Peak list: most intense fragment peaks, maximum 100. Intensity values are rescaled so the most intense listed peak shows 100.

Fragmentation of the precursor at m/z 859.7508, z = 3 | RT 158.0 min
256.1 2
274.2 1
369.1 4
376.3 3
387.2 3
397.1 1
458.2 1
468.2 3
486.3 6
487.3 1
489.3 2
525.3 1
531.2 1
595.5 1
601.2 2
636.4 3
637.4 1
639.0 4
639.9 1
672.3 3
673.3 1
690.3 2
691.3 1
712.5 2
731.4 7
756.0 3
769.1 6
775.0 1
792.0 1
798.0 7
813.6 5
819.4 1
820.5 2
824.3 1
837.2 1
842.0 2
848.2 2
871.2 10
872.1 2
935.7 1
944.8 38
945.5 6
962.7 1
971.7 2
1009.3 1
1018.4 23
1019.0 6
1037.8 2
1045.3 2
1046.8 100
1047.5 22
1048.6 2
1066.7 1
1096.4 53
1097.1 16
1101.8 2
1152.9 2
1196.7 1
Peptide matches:
- DASIVGFFDDSFSEAHSEFLK(tmt) (99%)
PTMs: a TMT 6/10/11-plex tag on K21 | Calculated monoisotopic mass: 2576.2274 Da | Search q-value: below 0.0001 | Taxon: Homo sapiens | Neutral mass: 2576.231 Da
Annotation: 256.1 b3-H2O; 369.1 b4-H2O; 376.3 y1; 387.2 b4; 468.2 b5-H2O; 486.3 b5; 487.3 b5+i; 489.3 y2; 636.4 y3; 637.4 y3+i; 639.0 y9²⁺; 672.3 b7-H2O; 673.3 b7-H2O+i; 690.3 b7; 712.5 y10²⁺; 756.0 y11²⁺; 813.6 y12²⁺; 871.2 y13²⁺; 944.8 y14²⁺; 1018.4 y15²⁺; 1046.8 y16²⁺; 1096.4 y17²⁺

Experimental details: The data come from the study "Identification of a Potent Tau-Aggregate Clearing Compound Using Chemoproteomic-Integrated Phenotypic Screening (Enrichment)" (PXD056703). Organism: Homo sapiens. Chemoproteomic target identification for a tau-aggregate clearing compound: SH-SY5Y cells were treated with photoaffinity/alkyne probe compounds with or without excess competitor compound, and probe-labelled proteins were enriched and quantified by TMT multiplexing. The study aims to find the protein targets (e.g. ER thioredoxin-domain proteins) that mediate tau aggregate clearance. The sample: strain: SH-SY5Y; material: cell lysate; extract: streptavidin enrichment of probe-labelled proteins. The proteins had been digested by trypsin. Fragment spectra were generated by CID and measured on Orbitrap Fusion Lumos. Fragment m/z values are accurate only to about 0.5.